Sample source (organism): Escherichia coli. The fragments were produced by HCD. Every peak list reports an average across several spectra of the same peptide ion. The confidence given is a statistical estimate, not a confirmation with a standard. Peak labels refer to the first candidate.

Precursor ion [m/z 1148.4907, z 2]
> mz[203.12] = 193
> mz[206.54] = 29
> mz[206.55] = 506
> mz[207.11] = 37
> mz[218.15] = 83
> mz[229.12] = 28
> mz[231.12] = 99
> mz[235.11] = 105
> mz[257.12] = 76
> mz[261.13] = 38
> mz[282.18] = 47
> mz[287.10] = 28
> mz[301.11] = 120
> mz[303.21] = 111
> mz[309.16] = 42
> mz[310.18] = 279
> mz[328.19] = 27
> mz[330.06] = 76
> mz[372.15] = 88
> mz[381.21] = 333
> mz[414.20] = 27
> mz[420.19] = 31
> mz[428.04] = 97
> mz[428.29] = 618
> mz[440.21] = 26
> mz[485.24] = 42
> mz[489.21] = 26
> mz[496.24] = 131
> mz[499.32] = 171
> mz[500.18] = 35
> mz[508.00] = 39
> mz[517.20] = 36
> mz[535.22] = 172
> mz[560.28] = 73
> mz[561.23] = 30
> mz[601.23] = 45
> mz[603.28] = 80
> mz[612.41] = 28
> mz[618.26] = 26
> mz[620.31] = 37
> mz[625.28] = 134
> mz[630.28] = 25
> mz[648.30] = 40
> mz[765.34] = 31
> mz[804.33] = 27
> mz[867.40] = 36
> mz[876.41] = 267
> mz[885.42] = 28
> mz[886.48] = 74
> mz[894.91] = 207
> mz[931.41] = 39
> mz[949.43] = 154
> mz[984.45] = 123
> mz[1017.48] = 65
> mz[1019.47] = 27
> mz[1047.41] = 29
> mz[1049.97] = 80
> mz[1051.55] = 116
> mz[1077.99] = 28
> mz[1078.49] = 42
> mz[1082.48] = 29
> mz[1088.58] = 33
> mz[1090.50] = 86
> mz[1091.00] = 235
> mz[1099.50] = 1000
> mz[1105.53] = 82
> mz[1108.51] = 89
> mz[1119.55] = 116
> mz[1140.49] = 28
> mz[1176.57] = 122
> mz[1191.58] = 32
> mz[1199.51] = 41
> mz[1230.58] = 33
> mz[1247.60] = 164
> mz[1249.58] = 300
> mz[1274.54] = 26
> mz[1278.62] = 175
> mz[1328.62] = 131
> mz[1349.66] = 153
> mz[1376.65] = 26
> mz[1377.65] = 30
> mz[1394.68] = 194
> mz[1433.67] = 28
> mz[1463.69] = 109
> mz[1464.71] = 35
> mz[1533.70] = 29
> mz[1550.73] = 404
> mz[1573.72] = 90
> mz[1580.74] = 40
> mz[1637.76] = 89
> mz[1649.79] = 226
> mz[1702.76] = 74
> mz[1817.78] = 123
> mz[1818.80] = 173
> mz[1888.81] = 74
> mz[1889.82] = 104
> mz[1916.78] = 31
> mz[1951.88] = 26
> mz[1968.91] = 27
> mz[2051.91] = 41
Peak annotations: 310.18 = y2 | 381.21 = y3 | 496.24 = y4 | 625.28 = y5 | 1047.41 = y9 | 1274.54 = y11 | 231.12 = b2 | 561.23 = b5 | 618.26 = b6 | 804.33 = b7 | 1249.58 = b11 | 1433.67 = b13 | 765.34 = y7-H3PO4 | 949.43 = y9-H3PO4 | 1105.53 = y10-H3PO4 | 1176.57 = y11-H3PO4 | 1247.60 = y12-H3PO4 | 1394.68 = y13-H3PO4 | 1580.74 = y14-H3PO4 | 1637.76 = y15-H3PO4 | 876.41 = y16-H3PO4²⁺ | 984.45 = y18-H3PO4²⁺ | 1049.97 = y19-H3PO4²⁺ | 601.23 = b6-NH3 | 1328.62 = b12-H2O | 1573.72 = b15-H3PO4 | 1702.76 = b16-H3PO4 | 1817.78 = b17-H3PO4 | 2051.91 = b19-H3PO4 | 203.12 = a2 | 1099.50 = precursor-H3PO4²⁺ | 207.11 = internal AY-CO | 235.11 = internal AY | 287.10 = internal DNG | 1818.80 = b17-H3PO4 iso1
Putative peptide: VMTDNGWFAARPSGT[Phospho]EDAYK, 80%; else VMTDNGWFAARPS[Phospho]GTEDAYK, 20%
From protein: Phosphoglucomutase (pgm, P36938); Position in protein: 497-516